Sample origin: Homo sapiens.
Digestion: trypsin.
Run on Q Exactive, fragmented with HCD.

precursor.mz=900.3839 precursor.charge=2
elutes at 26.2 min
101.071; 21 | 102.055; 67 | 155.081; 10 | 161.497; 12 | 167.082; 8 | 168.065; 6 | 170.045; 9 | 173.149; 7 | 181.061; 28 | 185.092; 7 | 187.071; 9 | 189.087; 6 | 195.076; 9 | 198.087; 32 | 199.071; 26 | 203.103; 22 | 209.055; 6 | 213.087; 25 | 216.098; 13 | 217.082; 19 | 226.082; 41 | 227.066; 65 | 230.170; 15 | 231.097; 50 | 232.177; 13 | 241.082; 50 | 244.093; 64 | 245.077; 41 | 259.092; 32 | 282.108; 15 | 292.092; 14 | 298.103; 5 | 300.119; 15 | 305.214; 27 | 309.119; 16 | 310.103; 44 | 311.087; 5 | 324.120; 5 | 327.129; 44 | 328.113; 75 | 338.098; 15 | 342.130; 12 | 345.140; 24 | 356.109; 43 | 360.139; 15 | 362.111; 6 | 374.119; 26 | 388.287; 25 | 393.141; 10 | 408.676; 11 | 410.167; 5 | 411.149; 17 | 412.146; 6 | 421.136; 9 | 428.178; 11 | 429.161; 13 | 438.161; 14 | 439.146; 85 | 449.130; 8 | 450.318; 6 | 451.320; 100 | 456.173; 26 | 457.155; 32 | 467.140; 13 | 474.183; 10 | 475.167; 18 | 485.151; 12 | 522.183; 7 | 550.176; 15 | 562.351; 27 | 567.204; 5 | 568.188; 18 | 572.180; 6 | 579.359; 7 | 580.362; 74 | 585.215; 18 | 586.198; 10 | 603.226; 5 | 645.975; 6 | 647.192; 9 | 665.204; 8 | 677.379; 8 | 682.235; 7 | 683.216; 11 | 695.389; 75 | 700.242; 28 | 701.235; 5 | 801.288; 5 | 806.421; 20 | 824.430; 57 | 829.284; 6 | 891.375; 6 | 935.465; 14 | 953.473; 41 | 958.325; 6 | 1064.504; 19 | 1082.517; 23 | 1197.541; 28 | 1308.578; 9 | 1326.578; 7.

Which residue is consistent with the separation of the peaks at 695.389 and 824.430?
The step is 129.041; glutamate (E) has residue mass 129.043 and matches it.

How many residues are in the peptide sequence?
Number of residues: 12.

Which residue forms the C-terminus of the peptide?
That is lysine (K).

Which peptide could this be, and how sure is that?
QDTEEDEEEDEK[+304.2071]
Conf.: very strong
Could also be: none found

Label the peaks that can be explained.
a(1) = 101.071, imm. E = 102.055, int(DT-28) = 189.087, int(DT-18) = 199.071, int(TE-28) = 203.103, int(TE-18) = 213.087, a(2) = 216.098, int(DT) = 217.082, b(2)-18 = 226.082, b(2)-17 = 227.066, int(TE) = 231.097, int(EE-18) = 241.082, b(2) = 244.093, int(ED) = 245.077, int(EE) = 259.092, cleaved tag = 305.214, b(3)-18 = 327.129, b(3)-17 = 328.113, int(TEE-18) = 342.130, b(3) = 345.140, int(EED-18) = 356.109, int(TEE) = 360.139, int(EED) = 374.119, y(1) = 451.320, b(4)-18 = 456.173, b(4)-17 = 457.155, b(4) = 474.183, int(DTEE) = 475.167, y(2)-18 = 562.351, y(2) = 580.362, b(5)-18 = 585.215, b(5)-17 = 586.198, b(5) = 603.226, y(3)-18 = 677.379, y(3) = 695.389, b(6)-18 = 700.242, y(4)-18 = 806.421, y(4) = 824.430, b(7)-18 = 829.284, p-18^2+ = 891.375, y(5)-18 = 935.465, y(5) = 953.473, b(8)-18 = 958.325, y(6)-18 = 1064.504, y(6) = 1082.517, y(7) = 1197.541, y(8)-18 = 1308.578, y(8) = 1326.578

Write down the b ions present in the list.
b2, b3, b4 and b5.

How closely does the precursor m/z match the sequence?
By calculation the m/z is 900.3849, which means an error of -1.1 ppm.

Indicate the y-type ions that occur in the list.
y1, y2, y3, y4, y5, y6, y7 and y8.

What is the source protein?
Nuclear migration protein nudC (NUDC, Q9Y266), residues 143 to 154.